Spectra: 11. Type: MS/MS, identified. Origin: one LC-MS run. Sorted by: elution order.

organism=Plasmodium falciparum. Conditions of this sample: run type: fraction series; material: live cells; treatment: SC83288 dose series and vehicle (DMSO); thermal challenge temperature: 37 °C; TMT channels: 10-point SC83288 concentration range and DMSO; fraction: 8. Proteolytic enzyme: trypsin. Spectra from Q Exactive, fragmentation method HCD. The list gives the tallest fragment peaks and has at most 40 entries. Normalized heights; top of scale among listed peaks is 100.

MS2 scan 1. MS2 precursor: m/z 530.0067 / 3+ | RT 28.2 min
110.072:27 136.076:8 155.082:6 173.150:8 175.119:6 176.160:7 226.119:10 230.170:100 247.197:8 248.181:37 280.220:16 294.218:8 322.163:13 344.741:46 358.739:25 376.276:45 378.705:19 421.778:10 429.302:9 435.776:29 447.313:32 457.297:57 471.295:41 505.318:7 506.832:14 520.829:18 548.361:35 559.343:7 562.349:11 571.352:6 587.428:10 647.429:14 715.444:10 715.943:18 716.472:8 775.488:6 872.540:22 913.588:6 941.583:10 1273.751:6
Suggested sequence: (tmt)-K(tmt)EPGAVTAK(tmt), probability 99%
Mass error: +1.2 ppm; Backbone bonds with an ion: 8 of 8; Order taken from the database: none
Peak annotations: internal-PG = 155.082 | internal-PGA = 226.119 | tag ion = 230.170 | b1++ = 294.218 | b2++ = 358.739 | y1 = 376.276 | y2-H2O = 429.302 | b4++ = 435.776 | y2 = 447.313 | b5++ = 471.295 | b6++ = 520.829 | y3 = 548.361 | b7-H2O++ = 562.349 | b7++ = 571.352 | b1 = 587.428 | y4 = 647.429 | b2 = 716.472 | y6 = 775.488 | y7 = 872.540 | a5 = 913.588 | b5 = 941.583

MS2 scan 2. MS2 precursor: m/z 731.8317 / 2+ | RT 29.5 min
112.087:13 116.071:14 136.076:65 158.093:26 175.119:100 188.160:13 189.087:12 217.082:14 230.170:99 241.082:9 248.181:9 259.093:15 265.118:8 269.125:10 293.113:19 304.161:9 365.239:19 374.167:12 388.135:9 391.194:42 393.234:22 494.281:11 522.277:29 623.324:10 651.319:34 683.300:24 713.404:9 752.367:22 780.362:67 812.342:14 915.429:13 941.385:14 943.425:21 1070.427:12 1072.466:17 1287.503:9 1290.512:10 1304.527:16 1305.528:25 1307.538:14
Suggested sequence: (tmt)-YEEEYESER, probability 99%
Mass error: +1.8 ppm; Backbone bonds with an ion: 8 of 8; Order taken from the database: none
Peak annotations: imm R-NH3 = 112.087 | imm Y = 136.076 | y1-NH3 = 158.093 | y1 = 175.119 | internal-ES-CO = 189.087 | internal-ES = 217.082 | tag ion = 230.170 | internal-EE-H2O = 241.082 | internal-EE = 259.093 | internal-EY-CO = 265.118 | internal-EY = 293.113 | y2 = 304.161 | a1 = 365.239 | y3-NH3 = 374.167 | internal-EEE = 388.135 | y3 = 391.194 | b1 = 393.234 | a2 = 494.281 | b2 = 522.277 | a3 = 623.324 | b3 = 651.319 | y5 = 683.300 | a4 = 752.367 | b4 = 780.362 | y6 = 812.342 | a5 = 915.429 | y7 = 941.385 | b5 = 943.425 | y8 = 1070.427 | b6 = 1072.466

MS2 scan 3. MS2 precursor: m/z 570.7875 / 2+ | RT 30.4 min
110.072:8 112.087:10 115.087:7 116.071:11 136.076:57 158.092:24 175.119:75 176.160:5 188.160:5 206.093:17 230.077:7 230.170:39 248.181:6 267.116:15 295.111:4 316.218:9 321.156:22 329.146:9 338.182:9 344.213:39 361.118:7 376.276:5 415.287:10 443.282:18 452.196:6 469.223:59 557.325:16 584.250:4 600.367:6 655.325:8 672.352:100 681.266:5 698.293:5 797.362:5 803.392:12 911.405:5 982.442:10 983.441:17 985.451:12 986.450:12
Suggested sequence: (tmt)-NVNDMYR, probability 99%
Mass error: +0.7 ppm; Backbone bonds with an ion: 6 of 6; Order taken from the database: none
Peak annotations: imm R-NH3 = 112.087 | imm Y = 136.076 | y1-NH3 = 158.092 | y1 = 175.119 | internal-ND = 230.077 | tag ion = 230.170 | internal-MY-CO = 267.116 | internal-MY = 295.111 | a1 = 316.218 | y2-NH3 = 321.156 | internal-VND = 329.146 | y2 = 338.182 | b1 = 344.213 | internal-NDM = 361.118 | a2 = 415.287 | b2 = 443.282 | y3-NH3 = 452.196 | y3 = 469.223 | b3 = 557.325 | y4 = 584.250 | b4-NH3 = 655.325 | b4 = 672.352 | y5-NH3 = 681.266 | y5 = 698.293 | y6 = 797.362 | b5 = 803.392

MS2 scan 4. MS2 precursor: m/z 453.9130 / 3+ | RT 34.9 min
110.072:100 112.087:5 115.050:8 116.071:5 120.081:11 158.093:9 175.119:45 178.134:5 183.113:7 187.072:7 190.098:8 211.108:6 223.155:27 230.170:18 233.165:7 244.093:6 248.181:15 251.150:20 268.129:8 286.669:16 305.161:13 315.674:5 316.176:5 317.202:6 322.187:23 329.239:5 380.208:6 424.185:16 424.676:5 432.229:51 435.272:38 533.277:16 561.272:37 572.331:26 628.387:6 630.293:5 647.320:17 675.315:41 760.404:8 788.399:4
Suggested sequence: (tmt)-SDENIHIFR, probability 99%
Mass error: +1.9 ppm; Backbone bonds with an ion: 8 of 8; Order taken from the database: none
Peak annotations: imm H = 110.072 | imm R-NH3 = 112.087 | imm F = 120.081 | y1-NH3 = 158.093 | y1 = 175.119 | internal-IH-CO = 223.155 | tag ion = 230.170 | internal-EN = 244.093 | internal-IH = 251.150 | y4++ = 286.669 | y2-NH3 = 305.161 | b1 = 317.202 | y2 = 322.187 | b2 = 432.229 | y3 = 435.272 | a3 = 533.277 | b3 = 561.272 | y4 = 572.331 | a4 = 647.320 | b4 = 675.315 | a5 = 760.404 | b5 = 788.399

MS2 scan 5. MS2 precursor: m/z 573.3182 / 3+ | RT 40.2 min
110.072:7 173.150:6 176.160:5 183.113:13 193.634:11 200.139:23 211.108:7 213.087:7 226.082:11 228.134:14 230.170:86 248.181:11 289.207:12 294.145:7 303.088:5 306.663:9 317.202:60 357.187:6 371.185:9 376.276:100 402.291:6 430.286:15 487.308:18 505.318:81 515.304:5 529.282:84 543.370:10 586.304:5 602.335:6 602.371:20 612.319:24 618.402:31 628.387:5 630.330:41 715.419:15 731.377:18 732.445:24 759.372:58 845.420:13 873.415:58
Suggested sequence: (tmt)-SPDTENLNLEK(tmt), probability 99%
Mass error: +1.6 ppm; Backbone bonds with an ion: 9 of 10; Order taken from the database: P2-D3
Peak annotations: internal-NL-CO = 200.139 | internal-PD = 213.087 | internal-NL = 228.134 | tag ion = 230.170 | a1 = 289.207 | b1 = 317.202 | y1 = 376.276 | y2-H2O = 487.308 | y2 = 505.318 | b3 = 529.282 | a4 = 602.335 | b4-H2O = 612.319 | y3 = 618.402 | b4 = 630.330 | y4-NH3 = 715.419 | a5 = 731.377 | y4 = 732.445 | b5 = 759.372 | a6 = 845.420 | b6 = 873.415

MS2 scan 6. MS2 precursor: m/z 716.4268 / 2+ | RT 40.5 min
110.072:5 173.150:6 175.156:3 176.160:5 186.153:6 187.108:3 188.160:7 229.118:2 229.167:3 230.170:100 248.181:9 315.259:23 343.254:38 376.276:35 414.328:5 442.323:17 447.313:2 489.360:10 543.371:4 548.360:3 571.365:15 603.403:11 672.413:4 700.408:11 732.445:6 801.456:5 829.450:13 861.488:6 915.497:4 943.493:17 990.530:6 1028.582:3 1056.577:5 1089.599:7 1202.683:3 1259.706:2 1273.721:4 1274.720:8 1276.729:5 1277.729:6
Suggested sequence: (tmt)-LVEEENIK(tmt), probability 99%
Mass error: +0.3 ppm; Backbone bonds with an ion: 7 of 7; Order taken from the database: none
Peak annotations: internal-VE = 229.118 | tag ion = 230.170 | a1 = 315.259 | b1 = 343.254 | y1 = 376.276 | a2 = 414.328 | b2 = 442.323 | y2 = 489.360 | a3 = 543.371 | b3 = 571.365 | y3 = 603.403 | a4 = 672.413 | b4 = 700.408 | y4 = 732.445 | a5 = 801.456 | b5 = 829.450 | y5 = 861.488 | a6 = 915.497 | b6 = 943.493 | y6 = 990.530 | a7 = 1028.582 | b7 = 1056.577 | y7 = 1089.599

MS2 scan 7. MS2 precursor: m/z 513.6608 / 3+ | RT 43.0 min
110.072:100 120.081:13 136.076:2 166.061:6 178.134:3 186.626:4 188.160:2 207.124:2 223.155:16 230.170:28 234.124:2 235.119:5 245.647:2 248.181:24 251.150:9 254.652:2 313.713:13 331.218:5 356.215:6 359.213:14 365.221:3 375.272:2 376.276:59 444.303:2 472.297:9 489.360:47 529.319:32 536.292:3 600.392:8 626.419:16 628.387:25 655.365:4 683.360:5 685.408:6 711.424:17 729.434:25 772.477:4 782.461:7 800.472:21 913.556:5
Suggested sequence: (tmt)-ELGVTAIHIK(tmt), probability 99%
Mass error: +0.5 ppm; Backbone bonds with an ion: 9 of 9; Order taken from the database: none
Peak annotations: imm H = 110.072 | internal-IH-CO = 223.155 | tag ion = 230.170 | internal-IH = 251.150 | y3++ = 313.713 | a1 = 331.218 | b1 = 359.213 | y1 = 376.276 | a2 = 444.303 | b2 = 472.297 | y2 = 489.360 | b3 = 529.319 | a4 = 600.392 | y3 = 626.419 | b4 = 628.387 | b5-H2O = 711.424 | b5 = 729.434 | a6 = 772.477 | b6-H2O = 782.461 | b6 = 800.472 | b7 = 913.556

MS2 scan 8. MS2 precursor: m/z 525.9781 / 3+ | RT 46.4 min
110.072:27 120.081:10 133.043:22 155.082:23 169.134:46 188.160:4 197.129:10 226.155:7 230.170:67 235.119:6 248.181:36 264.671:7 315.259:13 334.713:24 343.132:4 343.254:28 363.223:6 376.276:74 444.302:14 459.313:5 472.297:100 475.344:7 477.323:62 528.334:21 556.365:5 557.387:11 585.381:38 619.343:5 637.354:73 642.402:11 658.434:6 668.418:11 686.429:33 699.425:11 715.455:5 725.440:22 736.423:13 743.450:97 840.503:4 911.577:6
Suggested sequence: (tmt)-LELTGPVC(cam)TK(tmt), probability 99%
Mass error: +1.1 ppm; Backbone bonds with an ion: 9 of 9; Order taken from the database: none
Peak annotations: imm C(cam) = 133.043 | internal-GP = 155.082 | internal-PV-CO = 169.134 | internal-PV = 197.129 | tag ion = 230.170 | a1 = 315.259 | b1 = 343.254 | y1 = 376.276 | a2 = 444.302 | y2-H2O = 459.313 | b2 = 472.297 | y2 = 477.323 | a3 = 557.387 | b3 = 585.381 | y3-H2O = 619.343 | y3 = 637.354 | a4 = 658.434 | b4-H2O = 668.418 | b4 = 686.429 | a5 = 715.455 | b5-H2O = 725.440 | y4 = 736.423 | b5 = 743.450 | b6 = 840.503

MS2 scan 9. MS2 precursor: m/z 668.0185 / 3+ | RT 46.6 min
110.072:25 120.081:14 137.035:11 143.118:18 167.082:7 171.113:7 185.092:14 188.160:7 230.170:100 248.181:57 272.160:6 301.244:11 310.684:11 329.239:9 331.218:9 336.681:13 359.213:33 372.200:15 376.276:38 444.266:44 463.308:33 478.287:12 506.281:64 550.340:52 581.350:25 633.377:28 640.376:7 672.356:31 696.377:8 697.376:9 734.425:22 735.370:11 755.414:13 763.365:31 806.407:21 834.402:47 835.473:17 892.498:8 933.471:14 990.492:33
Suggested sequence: (tmt)-EFPC(cam)AVGITTM(ox)SSK(tmt), probability 99%
Mass error: +1.0 ppm; Backbone bonds with an ion: 10 of 13; Order taken from the database: P3-C4, I8-T10
Peak annotations: imm F = 120.081 | internal-AV-CO = 143.118 | internal-AV = 171.113 | tag ion = 230.170 | internal-GIT = 272.160 | a1 = 331.218 | b1 = 359.213 | y1 = 376.276 | y2 = 463.308 | a2 = 478.287 | b2 = 506.281 | y3 = 550.340 | y4-CH4SO = 633.377 | y4 = 697.376 | y5-CH4SO = 734.425 | a4 = 735.370 | b4 = 763.365 | a5 = 806.407 | b5 = 834.402 | y6-CH4SO = 835.473 | b6 = 933.471 | b7 = 990.492

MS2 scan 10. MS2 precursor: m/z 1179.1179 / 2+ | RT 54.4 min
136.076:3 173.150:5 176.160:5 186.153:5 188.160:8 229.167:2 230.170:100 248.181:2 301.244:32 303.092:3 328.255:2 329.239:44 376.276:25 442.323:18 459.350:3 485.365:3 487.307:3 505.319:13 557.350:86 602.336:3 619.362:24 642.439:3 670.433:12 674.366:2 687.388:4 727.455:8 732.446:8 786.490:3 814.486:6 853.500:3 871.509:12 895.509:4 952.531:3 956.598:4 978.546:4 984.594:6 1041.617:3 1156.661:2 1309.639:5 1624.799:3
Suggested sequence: (tmt)-VLDIGSGLGGGC(cam)M(ox)YINEK(tmt), probability 99%
Mass error: +1.7 ppm; Backbone bonds with an ion: 14 of 17; Order taken from the database: G10-M13
Peak annotations: imm Y = 136.076 | tag ion = 230.170 | a1 = 301.244 | b1 = 329.239 | y1 = 376.276 | b2 = 442.323 | y2-H2O = 487.307 | y2 = 505.319 | b3 = 557.350 | y3-NH3 = 602.336 | y3 = 619.362 | a4 = 642.439 | b4 = 670.433 | b5 = 727.455 | y4 = 732.446 | a6 = 786.490 | b6 = 814.486 | b7-H2O = 853.500 | b7 = 871.509 | y5 = 895.509 | a8 = 956.598 | y6-CH4SO = 978.546 | b8 = 984.594 | b9 = 1041.617 | y10-CH4SO = 1309.639

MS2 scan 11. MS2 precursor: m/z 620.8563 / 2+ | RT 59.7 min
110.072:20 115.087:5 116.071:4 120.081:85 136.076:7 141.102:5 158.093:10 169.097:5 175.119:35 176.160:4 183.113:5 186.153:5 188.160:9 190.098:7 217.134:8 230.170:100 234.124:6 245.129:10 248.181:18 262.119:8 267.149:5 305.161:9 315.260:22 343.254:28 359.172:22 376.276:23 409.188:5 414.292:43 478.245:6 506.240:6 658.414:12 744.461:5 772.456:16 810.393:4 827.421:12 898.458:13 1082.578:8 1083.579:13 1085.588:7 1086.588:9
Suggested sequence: (tmt)-IAPFNFFR, probability 99%
Mass error: +1.1 ppm; Backbone bonds with an ion: 5 of 7; Order taken from the database: P3-F4
Peak annotations: imm F = 120.081 | internal-AP-CO = 141.102 | y1-NH3 = 158.093 | internal-AP = 169.097 | y1 = 175.119 | internal-PF-CO = 217.134 | tag ion = 230.170 | internal-FN-CO = 234.124 | internal-PF = 245.129 | internal-FN = 262.119 | y2-NH3 = 305.161 | a1 = 315.260 | b1 = 343.254 | internal-PFN = 359.172 | internal-FNF = 409.188 | b2 = 414.292 | internal-PFNF = 506.240 | b4 = 658.414 | a5 = 744.461 | b5 = 772.456 | y6-NH3 = 810.393 | y6 = 827.421 | y7 = 898.458